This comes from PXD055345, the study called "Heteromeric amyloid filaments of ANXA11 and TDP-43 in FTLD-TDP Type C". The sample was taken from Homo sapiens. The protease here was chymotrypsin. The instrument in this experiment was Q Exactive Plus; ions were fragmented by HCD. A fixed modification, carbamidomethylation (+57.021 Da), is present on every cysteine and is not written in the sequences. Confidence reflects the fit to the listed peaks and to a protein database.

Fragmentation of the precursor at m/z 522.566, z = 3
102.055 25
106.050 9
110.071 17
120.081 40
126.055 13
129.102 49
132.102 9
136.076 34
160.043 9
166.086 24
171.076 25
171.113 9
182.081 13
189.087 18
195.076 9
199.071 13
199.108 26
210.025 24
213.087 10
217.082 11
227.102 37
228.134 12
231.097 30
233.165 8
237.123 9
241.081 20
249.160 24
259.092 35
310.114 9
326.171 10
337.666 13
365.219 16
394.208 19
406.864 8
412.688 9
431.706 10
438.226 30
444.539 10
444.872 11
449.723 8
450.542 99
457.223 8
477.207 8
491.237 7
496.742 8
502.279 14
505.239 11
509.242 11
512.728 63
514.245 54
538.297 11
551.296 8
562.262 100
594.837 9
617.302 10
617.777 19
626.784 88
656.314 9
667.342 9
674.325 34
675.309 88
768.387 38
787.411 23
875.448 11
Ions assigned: 412.688: y6^2, 477.207: y7^2 +E, 512.728: y8^2 +A, 562.262: y9^2 +V, 626.784: y10^2 +E, 675.309: y11^2 +P, 450.542: y11^3, 217.082: b2 +ES, 617.777: y10-H2O^2, 199.071: b2-H2O, 102.055: a1, 189.087: a2, 326.171: PEV internal
First choice: ESPEVAERACRMM (99%)
Elemental formula: C61H104N20O22S3; Intensity explained: 38%; Backbone bonds with an ion: 6 of 12; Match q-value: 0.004; Neutral mass: 1564.676 Da; Residues whose order the peaks leave open: E1-S2, R8-M13